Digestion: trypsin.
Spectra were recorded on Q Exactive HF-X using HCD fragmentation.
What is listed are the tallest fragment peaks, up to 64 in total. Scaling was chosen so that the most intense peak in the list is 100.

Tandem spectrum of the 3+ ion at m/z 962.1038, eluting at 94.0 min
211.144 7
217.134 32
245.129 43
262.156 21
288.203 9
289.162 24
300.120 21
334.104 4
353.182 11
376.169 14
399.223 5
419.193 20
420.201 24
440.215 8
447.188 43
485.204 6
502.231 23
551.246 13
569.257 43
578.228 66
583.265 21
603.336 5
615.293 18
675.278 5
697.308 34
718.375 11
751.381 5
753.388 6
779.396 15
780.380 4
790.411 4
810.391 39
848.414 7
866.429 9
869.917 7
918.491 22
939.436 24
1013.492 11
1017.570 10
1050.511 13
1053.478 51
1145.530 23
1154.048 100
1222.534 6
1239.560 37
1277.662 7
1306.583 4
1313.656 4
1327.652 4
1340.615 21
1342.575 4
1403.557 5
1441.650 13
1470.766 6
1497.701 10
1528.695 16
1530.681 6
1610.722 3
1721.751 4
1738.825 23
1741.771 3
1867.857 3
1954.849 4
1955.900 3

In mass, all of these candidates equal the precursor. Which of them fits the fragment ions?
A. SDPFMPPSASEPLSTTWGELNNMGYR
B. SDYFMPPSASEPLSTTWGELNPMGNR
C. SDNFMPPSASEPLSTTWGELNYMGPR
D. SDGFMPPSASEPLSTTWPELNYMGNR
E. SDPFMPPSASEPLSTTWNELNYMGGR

E
b and y ions matched: 13 for A, 3 for B, 1 for C, 2 for D and 19 for E.

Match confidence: 0.99
Interpreted peaks: int. PL 211.144 | int. PF-CO 217.134 | int. PF 245.129 | y3 289.162 | b3 300.120 | int. PPSA 353.182 | int. PFM 376.169 | int. PLST 399.223 | a4 419.193 | y4 420.201 | int. PPSAS 440.215 | b4 447.188 | int. PPSASE 569.257 | b5 578.228 | y5 583.265 | b6 675.278 | y6 697.308 | y7 810.391 | y15^2 869.917 | y8 939.436 | y9 1053.478 | y21-NH3^2 1145.530 | y21^2 1154.048 | y10-NH3 1222.534 | y10 1239.560 | y11 1340.615 | y12 1441.650 | y13 1528.695 | y15 1738.825 | y16 1867.857